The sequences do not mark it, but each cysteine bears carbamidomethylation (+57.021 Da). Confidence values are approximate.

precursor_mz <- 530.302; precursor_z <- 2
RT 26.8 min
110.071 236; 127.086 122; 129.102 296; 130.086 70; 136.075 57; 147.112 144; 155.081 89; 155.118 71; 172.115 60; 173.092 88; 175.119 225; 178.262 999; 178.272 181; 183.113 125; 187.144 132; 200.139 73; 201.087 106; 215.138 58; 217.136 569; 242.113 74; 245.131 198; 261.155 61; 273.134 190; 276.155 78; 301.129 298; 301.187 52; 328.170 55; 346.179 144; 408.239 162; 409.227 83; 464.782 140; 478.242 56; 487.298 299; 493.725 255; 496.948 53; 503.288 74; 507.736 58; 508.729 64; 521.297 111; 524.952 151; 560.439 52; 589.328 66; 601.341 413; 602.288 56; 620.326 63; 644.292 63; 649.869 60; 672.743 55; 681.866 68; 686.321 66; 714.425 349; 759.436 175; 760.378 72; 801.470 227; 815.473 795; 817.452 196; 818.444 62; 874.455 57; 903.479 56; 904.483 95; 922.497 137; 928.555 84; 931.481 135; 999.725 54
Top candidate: MLTINPSKR
Estimated probability: 99%
Formula: C45H82N14O13S
Calculated mass: 1058.5906 Da
Intensity explained: 36%
Backbone bonds with an ion: 6 of 8
Protein match: calcium/calmodulin-dependent protein kinase (CAMK2A, A0A8I5N059)
Residues: 251-259
Measured neutral mass: 1058.589 Da
Order not shown by the fragments: P6-K8
Annotated peaks:
y1	175.119
a2	217.136
b2	245.131
b3-H2O	328.170
b3	346.179
y7++	408.239
y8++	464.782
y4	487.298
prec-H2O++	521.297
y5	601.341
y6	714.425
y7	815.473
y8	928.555

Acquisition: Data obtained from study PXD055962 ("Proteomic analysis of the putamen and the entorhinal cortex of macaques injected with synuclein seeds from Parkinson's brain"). Conditions of this sample: organism: Papio (baboon). The peptides result from digestion with trypsin. Instrument: Orbitrap Fusion Lumos; fragmentation: HCD.